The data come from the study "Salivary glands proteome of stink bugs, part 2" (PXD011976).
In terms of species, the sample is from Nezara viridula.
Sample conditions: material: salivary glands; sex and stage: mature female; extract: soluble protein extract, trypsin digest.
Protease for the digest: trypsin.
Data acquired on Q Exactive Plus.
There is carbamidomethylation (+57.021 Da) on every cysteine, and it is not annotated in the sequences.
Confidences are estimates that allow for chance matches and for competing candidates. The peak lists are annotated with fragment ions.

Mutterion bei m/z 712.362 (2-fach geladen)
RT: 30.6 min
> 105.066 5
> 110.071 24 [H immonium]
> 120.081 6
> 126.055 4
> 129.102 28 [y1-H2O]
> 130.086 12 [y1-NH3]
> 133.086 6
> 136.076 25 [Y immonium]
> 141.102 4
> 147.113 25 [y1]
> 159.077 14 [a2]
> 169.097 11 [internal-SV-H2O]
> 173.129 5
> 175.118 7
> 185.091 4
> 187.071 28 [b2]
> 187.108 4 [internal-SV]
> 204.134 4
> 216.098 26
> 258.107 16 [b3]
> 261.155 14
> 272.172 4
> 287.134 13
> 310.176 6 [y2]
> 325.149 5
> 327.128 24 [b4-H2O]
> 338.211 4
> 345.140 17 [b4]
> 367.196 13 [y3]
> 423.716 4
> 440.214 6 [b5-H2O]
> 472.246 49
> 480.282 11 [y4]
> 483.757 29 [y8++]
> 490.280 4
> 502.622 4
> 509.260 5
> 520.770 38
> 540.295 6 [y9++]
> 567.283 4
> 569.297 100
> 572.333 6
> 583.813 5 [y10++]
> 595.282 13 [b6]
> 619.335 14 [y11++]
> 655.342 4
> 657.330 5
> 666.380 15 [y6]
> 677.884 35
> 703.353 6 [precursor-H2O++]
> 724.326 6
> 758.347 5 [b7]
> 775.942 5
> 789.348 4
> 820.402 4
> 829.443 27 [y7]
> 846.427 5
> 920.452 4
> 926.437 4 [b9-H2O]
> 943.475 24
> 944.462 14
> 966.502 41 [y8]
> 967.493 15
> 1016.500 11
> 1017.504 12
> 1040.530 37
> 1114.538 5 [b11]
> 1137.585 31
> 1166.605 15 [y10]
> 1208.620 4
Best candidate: DAASIHYSVLGYK
Posterior probability: 0.99
Elemental formula: C65H98N16O20
Monoisotopic mass: 1422.7143 Da
Backbone bonds with an ion: 10 of 12
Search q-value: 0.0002
Protein: Dolichyl-diphosphooligosaccharide--protein glycosyltransferase subunit 2 (NEZAVI_LOCUS12781, A0A9P0HLS2)
Position in protein: 52-64
Measured neutral mass: 1422.709 Da
Order not shown by the fragments: D1-A2, S8-V9